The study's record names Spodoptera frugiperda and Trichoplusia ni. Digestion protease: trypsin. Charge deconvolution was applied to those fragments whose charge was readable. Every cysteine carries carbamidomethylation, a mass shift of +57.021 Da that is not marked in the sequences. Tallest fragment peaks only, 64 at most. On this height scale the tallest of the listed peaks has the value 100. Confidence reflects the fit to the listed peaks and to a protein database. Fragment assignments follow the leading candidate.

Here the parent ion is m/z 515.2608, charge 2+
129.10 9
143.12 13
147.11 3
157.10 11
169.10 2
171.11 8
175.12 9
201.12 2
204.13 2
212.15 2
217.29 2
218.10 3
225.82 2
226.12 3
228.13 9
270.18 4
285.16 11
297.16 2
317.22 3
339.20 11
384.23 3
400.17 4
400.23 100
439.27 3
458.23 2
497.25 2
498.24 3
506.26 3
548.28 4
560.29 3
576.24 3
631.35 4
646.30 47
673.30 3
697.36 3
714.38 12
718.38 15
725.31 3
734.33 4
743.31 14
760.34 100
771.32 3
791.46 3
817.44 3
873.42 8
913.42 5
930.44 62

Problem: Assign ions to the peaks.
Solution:
m/z 175.12: y1 +R
m/z 400.23: y4 +GPA
m/z 646.30: y6 +MN(+0.98)
m/z 760.34: y7 +N
m/z 873.42: y8 +I
m/z 930.44: y9 +G
m/z 157.10: b2 +VG
m/z 270.18: b3 +I
m/z 384.23: b4 +N
m/z 743.31: y7-NH3
m/z 913.42: y9-NH3
m/z 497.25: b5-H2O
m/z 498.24: b5-NH3
m/z 129.10: a2
m/z 506.26: p-H2O++
m/z 143.12: internal GI-CO
m/z 169.10: internal PA
m/z 171.11: internal GI
m/z 226.12: internal GPA
m/z 228.13: internal IN
m/z 285.16: internal GIN

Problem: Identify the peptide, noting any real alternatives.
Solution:
1. VGINMN(+0.98)GPAR	99%

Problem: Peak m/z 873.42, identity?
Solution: The signal at m/z 873.42 is annotated y8: the last 8 residues (INMNGPAR), charge 1+.

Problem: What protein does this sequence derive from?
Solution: 26S proteasome non-ATPase regulatory subunit 9 (LOC113494135, A0A7E5VIH9, Trichoplusia ni), residues 2 to 11.

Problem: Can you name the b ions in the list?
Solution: b2, b3 and b4.